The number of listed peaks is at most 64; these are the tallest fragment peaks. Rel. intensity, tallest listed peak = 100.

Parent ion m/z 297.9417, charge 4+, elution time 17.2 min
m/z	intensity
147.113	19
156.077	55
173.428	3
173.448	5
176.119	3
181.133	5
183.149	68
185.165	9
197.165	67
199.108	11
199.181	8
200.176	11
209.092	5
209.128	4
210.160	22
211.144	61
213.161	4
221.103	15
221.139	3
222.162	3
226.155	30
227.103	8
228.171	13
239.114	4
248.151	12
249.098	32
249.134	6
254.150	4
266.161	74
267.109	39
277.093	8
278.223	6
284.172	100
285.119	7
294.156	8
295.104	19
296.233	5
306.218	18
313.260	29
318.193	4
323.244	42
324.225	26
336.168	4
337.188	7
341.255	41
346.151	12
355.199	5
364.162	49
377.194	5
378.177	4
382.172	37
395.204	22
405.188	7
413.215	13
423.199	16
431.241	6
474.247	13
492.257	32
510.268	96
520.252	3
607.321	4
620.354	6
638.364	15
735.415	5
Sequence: KVLLPKPEHK
Estimated confidence: firm
Mods: none
Calculated monoisotopic mass: 1187.7390 Da
Precursor mass error: -1.1 ppm
Share of listed intensity explained: 66%
Backbone bonds with an ion: 8 of 9
From protein: Polyribonucleotide nucleotidyltransferase (pnp, Q18BI4)
Stretches of unproven order: K1-V2
Labelled peaks: y1 147.113; y2 284.172; y3 413.215; y4 510.268; y5 638.364; y6 735.415; b2 228.171; b3 341.255; y2-H2O 266.161; y3-H2O 395.204; y4-H2O 492.257; y5-H2O 620.354; b2-H2O 210.160; b2-NH3 211.144; b3-H2O 323.244; b3-NH3 324.225; a2 200.176; a3 313.260; VL-CO internal 185.165; PE-CO internal 199.108; PE-H2O internal 209.092; VL internal 213.161; PK internal 226.155; PE internal 227.103; EH-CO internal 239.114; EH-H2O internal 249.098; EH internal 267.109; KPE-H2O internal 337.188; PEH-H2O internal 346.151; KPE internal 355.199; PEH internal 364.162

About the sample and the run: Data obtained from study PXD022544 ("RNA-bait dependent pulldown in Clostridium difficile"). Organism of origin: Clostridioides difficile 630. Experimental condition: strain: 630; material: cell lysate; extract: RNA-bait pull-down eluate (streptavidin beads). Protease used: trypsin. Fragmentation was carried out by HCD, with Orbitrap Fusion as the instrument.